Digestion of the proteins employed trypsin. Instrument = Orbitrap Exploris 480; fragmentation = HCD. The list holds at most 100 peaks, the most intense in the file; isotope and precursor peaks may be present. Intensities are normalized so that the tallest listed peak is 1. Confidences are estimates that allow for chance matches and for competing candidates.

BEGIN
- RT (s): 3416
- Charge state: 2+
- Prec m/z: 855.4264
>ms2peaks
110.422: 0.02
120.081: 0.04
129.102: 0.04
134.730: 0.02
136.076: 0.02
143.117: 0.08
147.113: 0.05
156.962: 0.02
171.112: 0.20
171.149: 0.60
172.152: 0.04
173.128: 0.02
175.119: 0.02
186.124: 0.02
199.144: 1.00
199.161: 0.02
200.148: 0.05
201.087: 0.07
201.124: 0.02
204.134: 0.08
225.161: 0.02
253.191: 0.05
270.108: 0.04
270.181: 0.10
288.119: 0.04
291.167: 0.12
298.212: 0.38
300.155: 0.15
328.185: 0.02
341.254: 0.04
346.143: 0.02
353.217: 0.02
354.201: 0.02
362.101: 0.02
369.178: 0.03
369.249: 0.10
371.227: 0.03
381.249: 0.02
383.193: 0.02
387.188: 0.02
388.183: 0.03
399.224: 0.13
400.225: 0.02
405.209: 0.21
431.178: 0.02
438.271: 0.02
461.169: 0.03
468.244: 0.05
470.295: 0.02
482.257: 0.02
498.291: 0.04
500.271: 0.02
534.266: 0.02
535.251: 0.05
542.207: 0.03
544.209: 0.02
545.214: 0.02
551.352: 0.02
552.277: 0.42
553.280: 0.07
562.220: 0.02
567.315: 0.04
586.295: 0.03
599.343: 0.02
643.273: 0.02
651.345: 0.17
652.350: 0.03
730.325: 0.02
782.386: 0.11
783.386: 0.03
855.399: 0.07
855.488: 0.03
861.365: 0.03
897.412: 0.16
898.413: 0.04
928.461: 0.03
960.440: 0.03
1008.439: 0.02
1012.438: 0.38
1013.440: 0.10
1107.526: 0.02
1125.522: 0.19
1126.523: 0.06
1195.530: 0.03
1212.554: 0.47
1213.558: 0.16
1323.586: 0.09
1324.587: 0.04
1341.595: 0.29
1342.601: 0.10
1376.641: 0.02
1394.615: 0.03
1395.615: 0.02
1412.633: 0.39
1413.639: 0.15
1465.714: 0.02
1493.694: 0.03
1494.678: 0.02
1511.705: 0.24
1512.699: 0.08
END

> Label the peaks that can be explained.
120.081 is imm(F) | 129.102 is y1-H2O | 143.117 is internal VA-CO | 147.113 is y1 | 171.112 is internal VA | 171.149 is a2 | 172.152 is a2 13C | 173.128 is internal SL-CO | 186.124 is y2-H2O | 199.144 is b2 | 200.148 is b2 13C | 201.087 is internal AE | 201.124 is internal SL | 204.134 is y2 | 270.108 is internal AES-H2O | 270.181 is internal VVA | 288.119 is internal AES | 291.167 is y3 | 298.212 is b3 | 300.155 is internal VAE | 341.254 is a4 | 346.143 is internal DMV | 362.101 is internal DDM | 369.249 is b4 | 387.188 is internal VAES | 388.183 is y4-NH3 | 399.224 is internal VVAE | 400.225 is internal VVAE 13C | 405.209 is y4 | 431.178 is internal SLDD | 461.169 is internal DDMV | 470.295 is a5 | 498.291 is b5 | 534.266 is y5-H2O | 535.251 is y5-NH3 | 552.277 is y5 | 553.280 is y5 13C | 567.315 is b6-H2O | 651.345 is y6 | 652.350 is y6 13C | 782.386 is y7 | 783.386 is y7 13C | 897.412 is y8 | 898.413 is y8 13C | 928.461 is b9 | 1012.438 is y9 | 1013.440 is y9 13C | 1125.522 is y10 | 1126.523 is y10 13C | 1195.530 is y11-NH3 | 1212.554 is y11 | 1213.558 is y11 13C | 1323.586 is y12-H2O | 1324.587 is y12-H2O 13C | 1341.595 is y12 | 1342.601 is y12 13C | 1394.615 is y13-H2O | 1395.615 is y13-H2O 13C | 1412.633 is y13 | 1413.639 is y13 13C | 1493.694 is y14-H2O | 1494.678 is y14-NH3 | 1511.705 is y14 | 1512.699 is y14 13C

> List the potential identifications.
VVVAESLDDMVFNSGK
How sure: 0.99

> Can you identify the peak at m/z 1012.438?
Peak at m/z 1012.438, assigned y9: the last 9 residues (DDMVFNSGK), charge 1+.